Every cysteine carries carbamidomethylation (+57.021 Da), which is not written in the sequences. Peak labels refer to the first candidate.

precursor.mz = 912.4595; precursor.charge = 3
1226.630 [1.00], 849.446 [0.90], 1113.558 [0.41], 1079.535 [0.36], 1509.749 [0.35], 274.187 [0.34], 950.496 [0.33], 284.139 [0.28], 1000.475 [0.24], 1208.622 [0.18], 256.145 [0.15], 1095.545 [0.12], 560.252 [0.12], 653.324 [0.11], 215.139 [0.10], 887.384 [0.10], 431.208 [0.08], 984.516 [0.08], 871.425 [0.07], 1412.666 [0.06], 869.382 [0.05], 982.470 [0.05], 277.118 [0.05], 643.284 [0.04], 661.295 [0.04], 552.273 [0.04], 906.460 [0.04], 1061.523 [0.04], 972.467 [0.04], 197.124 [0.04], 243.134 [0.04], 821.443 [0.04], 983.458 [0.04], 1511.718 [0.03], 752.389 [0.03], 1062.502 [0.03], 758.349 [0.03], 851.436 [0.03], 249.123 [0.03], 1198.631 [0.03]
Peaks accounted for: [(215.139, "a2"), (243.134, "b2"), (249.123, "internal FE-CO"), (256.145, "internal PW-CO"), (274.187, "y2"), (277.118, "internal FE"), (284.139, "internal PW"), (431.208, "internal PWF"), (552.273, "y4"), (560.252, "internal PWFE"), (653.324, "y5"), (661.295, "internal PWFET"), (752.389, "y6"), (758.349, "internal PWFETP"), (849.446, "y7"), (869.382, "b8-H2O"), (887.384, "b8"), (906.460, "precursor-H2O+++"), (950.496, "y8"), (982.470, "b9-H2O"), (984.516, "y16-H2O++"), (1000.475, "b9"), (1061.523, "y9-H2O"), (1062.502, "y9-NH3"), (1079.535, "y9"), (1095.545, "b10-H2O"), (1113.558, "b10"), (1208.622, "b11-H2O"), (1226.630, "b11"), (1412.666, "y11"), (1509.749, "b13")]
Sequence: EIYGEGTHLIIPWFETPVTYDVR (prob. 0.99)
Modified residues: none | Elemental formula: C129H187N29O37 | Calculated monoisotopic mass: 2734.3643 Da | Cleavages seen: 14 of 22 | Source protein: Prohibitin (SMACR_04588, A0A8S9A2J0) | Residues: 79-101 | Precursor neutral mass: 2734.357 Da

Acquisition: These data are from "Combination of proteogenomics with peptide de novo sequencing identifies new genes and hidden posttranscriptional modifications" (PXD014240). The sample was taken from Sordaria macrospora. The sample: strain: R19027 (wild type); genotype: wild type; genome: PRJNA391581; material: mycelium; time: 7 days; medium: BMM liquid medium; method: trypsin digestion, pH 8. The protease here was trypsin.